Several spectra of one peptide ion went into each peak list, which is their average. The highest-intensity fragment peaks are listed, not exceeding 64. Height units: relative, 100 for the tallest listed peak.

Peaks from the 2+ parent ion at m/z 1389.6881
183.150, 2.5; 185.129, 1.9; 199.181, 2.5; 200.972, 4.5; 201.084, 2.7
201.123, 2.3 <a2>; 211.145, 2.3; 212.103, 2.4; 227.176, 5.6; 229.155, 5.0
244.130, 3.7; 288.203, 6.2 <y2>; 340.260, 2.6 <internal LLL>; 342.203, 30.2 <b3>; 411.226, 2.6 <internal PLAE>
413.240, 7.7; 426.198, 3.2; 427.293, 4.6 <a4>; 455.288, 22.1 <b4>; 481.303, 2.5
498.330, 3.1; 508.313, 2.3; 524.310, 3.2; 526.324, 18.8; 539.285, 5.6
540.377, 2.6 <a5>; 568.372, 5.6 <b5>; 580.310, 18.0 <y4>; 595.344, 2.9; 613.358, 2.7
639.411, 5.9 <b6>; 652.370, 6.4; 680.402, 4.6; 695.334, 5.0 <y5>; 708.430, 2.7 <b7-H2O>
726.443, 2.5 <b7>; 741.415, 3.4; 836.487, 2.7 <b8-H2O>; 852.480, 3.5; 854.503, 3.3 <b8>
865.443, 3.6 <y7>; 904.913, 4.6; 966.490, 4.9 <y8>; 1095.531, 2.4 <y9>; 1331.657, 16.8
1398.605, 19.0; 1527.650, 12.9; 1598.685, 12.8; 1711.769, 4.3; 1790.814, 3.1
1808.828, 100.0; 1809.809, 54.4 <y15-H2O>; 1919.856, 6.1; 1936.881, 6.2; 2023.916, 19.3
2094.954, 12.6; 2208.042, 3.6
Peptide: IDLLLASQPLAEC[Carbamidomethyl]C[Carbamidomethyl]VETGIDYEIR
How sure: 99%
Lower-ranked matches: nothing close
Molecular formula: C120H196N30O41S2
Monoisotopic mass: 2777.3616 Da
Intensity explained: 36%
Backbone bonds with an ion: 12 of 23
Source protein: Exodeoxyribonuclease III (xthA, P09030)
Stretches of unproven order: I1-L3, P9-V15, G18-I19, Y21-E22, I23-R24

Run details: The sample derives from Escherichia coli. Fragmentation = HCD.